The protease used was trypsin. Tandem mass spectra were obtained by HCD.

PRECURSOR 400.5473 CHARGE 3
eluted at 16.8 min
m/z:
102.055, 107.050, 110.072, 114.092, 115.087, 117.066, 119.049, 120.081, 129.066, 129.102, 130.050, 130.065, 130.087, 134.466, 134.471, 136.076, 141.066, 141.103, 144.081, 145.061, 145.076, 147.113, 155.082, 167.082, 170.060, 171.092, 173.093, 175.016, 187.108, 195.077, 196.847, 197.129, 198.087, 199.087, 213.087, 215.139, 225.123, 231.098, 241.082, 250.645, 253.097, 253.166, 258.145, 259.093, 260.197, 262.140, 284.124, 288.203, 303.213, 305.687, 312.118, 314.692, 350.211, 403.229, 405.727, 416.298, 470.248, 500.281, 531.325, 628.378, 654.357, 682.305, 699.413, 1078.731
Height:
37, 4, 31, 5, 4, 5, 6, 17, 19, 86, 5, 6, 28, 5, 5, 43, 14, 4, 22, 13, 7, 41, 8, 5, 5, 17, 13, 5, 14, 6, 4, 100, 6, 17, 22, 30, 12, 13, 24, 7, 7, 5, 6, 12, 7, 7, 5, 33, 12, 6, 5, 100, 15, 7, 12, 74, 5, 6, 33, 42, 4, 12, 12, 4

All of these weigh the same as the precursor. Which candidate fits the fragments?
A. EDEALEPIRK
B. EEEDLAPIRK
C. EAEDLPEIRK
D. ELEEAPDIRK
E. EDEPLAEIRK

Final answer: D, ELEEAPDIRK.

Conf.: 99%
Peak identities:
102.055 a1
129.102 y1-H2O
130.087 y1-NH3
147.113 y1
213.087 internal PD
215.139 a2
225.123 b2-H2O
231.098 internal EE-CO
241.082 internal EE-H2O
259.093 internal EE
284.124 internal APD
303.213 y2
305.687 y5-H2O 2+
314.692 y5 2+
350.211 y6 2+
405.727 y7-H2O 2+
416.298 y3
470.248 y8-H2O 2+
531.325 y4
628.378 y5
699.413 y6